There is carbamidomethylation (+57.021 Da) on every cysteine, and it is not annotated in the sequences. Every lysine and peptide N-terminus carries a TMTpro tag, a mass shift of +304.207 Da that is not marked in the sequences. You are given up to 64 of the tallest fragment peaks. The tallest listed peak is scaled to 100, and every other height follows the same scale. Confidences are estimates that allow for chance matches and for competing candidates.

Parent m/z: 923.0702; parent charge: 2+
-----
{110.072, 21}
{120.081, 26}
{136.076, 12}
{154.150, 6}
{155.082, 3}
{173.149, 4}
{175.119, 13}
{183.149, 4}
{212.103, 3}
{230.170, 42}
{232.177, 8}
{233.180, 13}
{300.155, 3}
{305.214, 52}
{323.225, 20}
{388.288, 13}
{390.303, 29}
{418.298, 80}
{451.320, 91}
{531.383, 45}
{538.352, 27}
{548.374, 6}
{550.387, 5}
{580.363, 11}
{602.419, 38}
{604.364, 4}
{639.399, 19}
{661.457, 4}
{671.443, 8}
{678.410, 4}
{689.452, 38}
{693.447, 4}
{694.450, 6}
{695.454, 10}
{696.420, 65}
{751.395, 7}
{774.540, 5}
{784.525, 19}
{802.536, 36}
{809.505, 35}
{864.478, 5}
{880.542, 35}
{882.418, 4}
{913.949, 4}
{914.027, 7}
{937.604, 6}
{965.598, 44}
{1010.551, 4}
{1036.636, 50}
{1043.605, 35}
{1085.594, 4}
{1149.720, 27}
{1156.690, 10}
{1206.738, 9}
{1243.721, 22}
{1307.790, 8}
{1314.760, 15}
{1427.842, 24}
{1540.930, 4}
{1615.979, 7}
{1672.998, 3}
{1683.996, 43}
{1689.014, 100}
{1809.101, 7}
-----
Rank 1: ILASLYALGTSK
Estimated confidence: almost certain, 99%
Chemical formula: C73[13C]14H147N15[15N]4O23
Calculated monoisotopic mass: 1844.1268 Da
Precursor error: -0.5 ppm
Cleavages seen: 11 of 11
Measured neutral mass: 1844.126 Da
Peaks accounted for: 451.320 is y1; 418.298 is b1; 696.420 is y4; 305.214 is intact tag; 1036.636 is b7; 531.383 is b2; 965.598 is b6; 602.419 is b3; 689.452 is b4; 802.536 is b5; 1043.605 is y7; 880.542 is y6; 809.505 is y5; 390.303 is a1; 538.352 is y2; 1149.720 is b8; 1427.842 is y11; 1243.721 is y9; 639.399 is y3; 784.525 is b5-H2O; 1314.760 is y10; 136.076 is imm Y; 1156.690 is y8; 1206.738 is b9; 1307.790 is b10; 671.443 is b4-H2O; 937.604 is a6; 774.540 is a5; 678.410 is y4-H2O; 661.457 is a4

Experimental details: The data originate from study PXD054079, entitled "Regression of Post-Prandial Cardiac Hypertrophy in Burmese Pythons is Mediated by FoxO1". Taxon: Python bivittatus. Experimental condition: material: heart ventricle tissue; mixed: pooled feeding timepoints (TMT multiplex). Digestion of the proteins employed trypsin. MS used: Q Exactive HF-X. The peak lists were processed by MaxQuant, which moves fragments of known charge to their 1+ m/z.